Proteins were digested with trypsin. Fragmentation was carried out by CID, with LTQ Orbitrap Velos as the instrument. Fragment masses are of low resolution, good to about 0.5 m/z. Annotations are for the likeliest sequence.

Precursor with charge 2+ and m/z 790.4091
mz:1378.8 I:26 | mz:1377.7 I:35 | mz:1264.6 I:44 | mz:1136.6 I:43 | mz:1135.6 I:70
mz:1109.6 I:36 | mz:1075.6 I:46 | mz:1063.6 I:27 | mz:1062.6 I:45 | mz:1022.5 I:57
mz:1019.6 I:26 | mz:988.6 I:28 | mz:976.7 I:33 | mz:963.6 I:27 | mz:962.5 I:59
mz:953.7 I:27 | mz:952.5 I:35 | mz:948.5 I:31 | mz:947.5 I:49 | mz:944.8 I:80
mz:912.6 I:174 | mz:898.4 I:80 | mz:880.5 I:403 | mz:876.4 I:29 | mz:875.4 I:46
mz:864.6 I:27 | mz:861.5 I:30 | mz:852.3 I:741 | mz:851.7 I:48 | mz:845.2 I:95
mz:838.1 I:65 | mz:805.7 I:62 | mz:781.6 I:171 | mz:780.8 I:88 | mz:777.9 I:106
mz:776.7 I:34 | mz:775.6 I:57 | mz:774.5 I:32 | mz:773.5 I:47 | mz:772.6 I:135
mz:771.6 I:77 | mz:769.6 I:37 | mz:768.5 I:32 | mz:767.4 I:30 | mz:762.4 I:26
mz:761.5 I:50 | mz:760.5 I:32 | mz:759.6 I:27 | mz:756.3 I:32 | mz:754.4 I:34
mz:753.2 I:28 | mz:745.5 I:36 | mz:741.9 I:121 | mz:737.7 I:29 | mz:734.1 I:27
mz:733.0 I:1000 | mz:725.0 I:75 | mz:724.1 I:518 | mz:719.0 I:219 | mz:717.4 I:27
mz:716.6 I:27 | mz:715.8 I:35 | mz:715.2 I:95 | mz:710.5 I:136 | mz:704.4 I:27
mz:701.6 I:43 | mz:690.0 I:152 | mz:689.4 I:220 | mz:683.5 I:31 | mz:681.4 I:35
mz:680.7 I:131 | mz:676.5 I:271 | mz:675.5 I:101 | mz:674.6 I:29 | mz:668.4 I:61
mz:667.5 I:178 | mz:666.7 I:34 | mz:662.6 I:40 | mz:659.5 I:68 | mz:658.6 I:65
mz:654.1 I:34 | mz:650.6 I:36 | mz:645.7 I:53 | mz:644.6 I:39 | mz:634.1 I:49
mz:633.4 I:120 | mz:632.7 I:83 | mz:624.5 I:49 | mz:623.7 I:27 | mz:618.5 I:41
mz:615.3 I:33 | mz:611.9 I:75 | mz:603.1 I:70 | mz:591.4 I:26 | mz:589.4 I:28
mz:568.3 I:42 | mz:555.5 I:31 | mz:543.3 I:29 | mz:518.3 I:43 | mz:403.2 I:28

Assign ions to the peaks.
947.5 y8+ | 1062.6 y9+ | 667.5 y11++ | 403.2 b3+ | 518.3 b4+ | 633.4 b5+ | 761.5 b6+ | 875.4 b7+ | 1022.5 b8+ | 1135.6 b9+ | 1264.6 b10+ | 632.7 b10++ | 1377.7 b11+ | 689.4 b11++ | 733.0 b12++ | 615.3 b5-H2O+ | 724.1 b12-H2O++ | 781.6 parent-H2O++ | 762.4 b6+ M+1 | 876.4 b7+ M+1 | 948.5 y8+ M+1 | 1063.6 y9+ M+1 | 1136.6 b9+ M+1 | 1378.8 b11+ M+1

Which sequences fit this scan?
VFRDDKNFLELSP
Est. probability: 99%
Runners-up: none

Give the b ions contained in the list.
b3, b4, b5, b6, b7, b8, b9, b10, b11 and b12.

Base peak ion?
The signal at m/z 733.0 corresponds to b12++, namely the first 12 residues (VFRDDKNFLELS), charge 2+.